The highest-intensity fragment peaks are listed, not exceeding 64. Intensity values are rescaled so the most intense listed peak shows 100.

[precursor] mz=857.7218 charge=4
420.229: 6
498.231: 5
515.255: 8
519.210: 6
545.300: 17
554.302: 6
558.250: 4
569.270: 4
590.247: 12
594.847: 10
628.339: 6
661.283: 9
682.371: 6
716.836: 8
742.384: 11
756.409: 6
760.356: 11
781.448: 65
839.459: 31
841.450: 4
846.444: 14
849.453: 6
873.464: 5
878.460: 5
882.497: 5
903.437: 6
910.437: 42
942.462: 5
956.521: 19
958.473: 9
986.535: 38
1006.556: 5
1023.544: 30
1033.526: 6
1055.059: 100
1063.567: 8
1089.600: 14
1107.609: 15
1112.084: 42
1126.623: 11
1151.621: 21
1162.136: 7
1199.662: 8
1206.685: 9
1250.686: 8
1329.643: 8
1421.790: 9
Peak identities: 545.30 -> b10-H2O^2, 554.30 -> b10^2, 682.37 -> b6, 781.45 -> b7, 846.44 -> y7-CH4SO, 910.44 -> y7, 1006.56 -> b9, 1055.06 -> y18^2, 1089.60 -> b20^2, 1107.61 -> b10, 1151.62 -> y9, 1206.69 -> b11, 1250.69 -> y10
Peptide candidates:
#1 KPVDIEVPQTVLPDTVFEAVVKIPYDM[+15.9949]QLK: 85%
Theoretical neutral mass: 3426.8360 Da
Share of listed intensity explained: 47%
Backbone bonds with an ion: 9 of 29
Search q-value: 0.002
Protein match: Cytochrome f (petA, P56771)
Observed mass: 3426.858 Da
Specificity: one end was not made by the enzyme

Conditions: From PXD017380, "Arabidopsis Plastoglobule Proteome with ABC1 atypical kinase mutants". Material from Arabidopsis thaliana was analysed. The study asks how loss of ABC1 atypical kinases changes the protein composition of chloroplast plastoglobules and thylakoids in Arabidopsis. Wild type and null mutants abc1k1, abc1k3 and abc1k6 were grown on soil, and plastoglobule and thylakoid proteins were separated on two gels (biological replicates). Each lane was cut into gel slices and analysed by label-free LC-MS/MS. Experimental condition: strain: Col-0; time: 2.5 weeks growth; medium: soil, 16 hour photoperiod. The peptides result from digestion with trypsin. Acquired on Q Exactive.